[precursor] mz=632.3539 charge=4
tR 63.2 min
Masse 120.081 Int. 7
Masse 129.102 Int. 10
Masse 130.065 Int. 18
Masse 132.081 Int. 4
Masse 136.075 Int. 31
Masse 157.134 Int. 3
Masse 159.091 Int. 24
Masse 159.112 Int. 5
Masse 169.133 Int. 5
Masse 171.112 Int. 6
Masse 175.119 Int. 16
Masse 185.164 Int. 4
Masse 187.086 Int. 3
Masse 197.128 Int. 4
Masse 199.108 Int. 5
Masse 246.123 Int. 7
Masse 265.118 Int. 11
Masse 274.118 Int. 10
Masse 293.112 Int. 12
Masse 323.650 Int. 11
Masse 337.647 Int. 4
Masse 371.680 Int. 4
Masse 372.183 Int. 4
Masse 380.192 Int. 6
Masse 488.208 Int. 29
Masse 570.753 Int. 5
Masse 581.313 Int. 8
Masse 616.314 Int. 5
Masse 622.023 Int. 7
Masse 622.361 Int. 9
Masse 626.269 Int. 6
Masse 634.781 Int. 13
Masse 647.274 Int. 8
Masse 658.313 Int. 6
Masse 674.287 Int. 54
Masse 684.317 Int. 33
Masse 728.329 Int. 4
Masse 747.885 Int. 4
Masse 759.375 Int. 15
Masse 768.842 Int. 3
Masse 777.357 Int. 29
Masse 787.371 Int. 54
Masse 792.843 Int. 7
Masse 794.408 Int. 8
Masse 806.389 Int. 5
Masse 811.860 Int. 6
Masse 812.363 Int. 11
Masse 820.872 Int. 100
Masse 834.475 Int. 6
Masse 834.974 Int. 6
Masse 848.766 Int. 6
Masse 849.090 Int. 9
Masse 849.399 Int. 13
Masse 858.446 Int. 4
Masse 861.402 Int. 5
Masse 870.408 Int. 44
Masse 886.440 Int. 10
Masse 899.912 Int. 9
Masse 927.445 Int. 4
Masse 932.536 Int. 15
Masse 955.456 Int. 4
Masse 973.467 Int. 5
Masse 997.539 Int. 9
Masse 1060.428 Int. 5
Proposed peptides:
#1 YEIASVPVSLQTLKPVTDRANPK: uncertain, 60%
Interpreted peaks: 129.102 (y1-H2O), 136.075 (imm. Y), 265.118 (a2), 293.112 (b2), 622.023 (y17+++), 622.361 (y17+++ M+1), 834.475 (y15++), 834.974 (y15++ M+1), 932.536 (y17++), 997.539 (y9)

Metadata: Sample from Homo sapiens. Conditions of this sample: strain: HEK-293T; material: nuclear extract; extract: mNeonGreen-Trap immunoprecipitation. Peptides were generated by digestion with trypsin. Instrument used: Orbitrap Exploris 480. Fragmentation used: HCD.